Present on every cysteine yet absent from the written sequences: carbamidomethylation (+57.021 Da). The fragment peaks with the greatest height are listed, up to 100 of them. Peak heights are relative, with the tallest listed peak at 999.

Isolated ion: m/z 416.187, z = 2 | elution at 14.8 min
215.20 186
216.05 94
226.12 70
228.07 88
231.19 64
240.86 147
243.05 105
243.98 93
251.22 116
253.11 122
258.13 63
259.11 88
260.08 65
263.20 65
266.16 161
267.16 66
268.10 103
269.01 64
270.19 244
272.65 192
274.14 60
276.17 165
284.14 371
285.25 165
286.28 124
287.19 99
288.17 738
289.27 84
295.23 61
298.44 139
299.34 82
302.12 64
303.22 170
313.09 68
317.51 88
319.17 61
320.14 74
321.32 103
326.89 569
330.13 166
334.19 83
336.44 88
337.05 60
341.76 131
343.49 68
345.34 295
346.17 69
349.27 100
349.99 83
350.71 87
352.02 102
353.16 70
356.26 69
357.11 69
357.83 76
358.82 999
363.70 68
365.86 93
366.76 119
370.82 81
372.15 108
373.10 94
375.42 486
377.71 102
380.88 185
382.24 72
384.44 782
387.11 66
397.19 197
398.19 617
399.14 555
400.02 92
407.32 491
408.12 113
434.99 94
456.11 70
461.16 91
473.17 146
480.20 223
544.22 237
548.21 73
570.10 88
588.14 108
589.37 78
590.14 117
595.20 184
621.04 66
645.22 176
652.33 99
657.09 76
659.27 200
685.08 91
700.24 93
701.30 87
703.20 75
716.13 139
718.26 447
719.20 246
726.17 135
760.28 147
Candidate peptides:
#1 DGDM(ox)LHK | near certain, 99%
Modifications: oxidation on M4; Calculated mass: 830.3593 Da; Intensity explained: 22%; Backbone bonds with an ion: 5 of 6; Source protein: Probable nicotinate-nucleotide pyrophosphorylase [carboxylating] (nadC, P39666); Protein's organism: Bacillus subtilis
What each peak is: y2-H2O 266.16, y2 284.14, b3 288.17, y6(2+) 358.82, y3 397.19, prec-H2O(2+) 407.32, b4 434.99, y4 544.22, b5 548.21, y5 659.27

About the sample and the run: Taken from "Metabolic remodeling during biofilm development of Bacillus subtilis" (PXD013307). Organism(s): Bacillus subtilis subsp. subtilis NCIB 3610 = ATCC 6051 = DSM 10. Sample conditions: strain: NCIB 3610; material: pellicle biofilm cells; time: 28 h. Protease for the digest: trypsin. MS/MS fragmentation: HCD. MS2 resolution: low (0.5 m/z tolerance).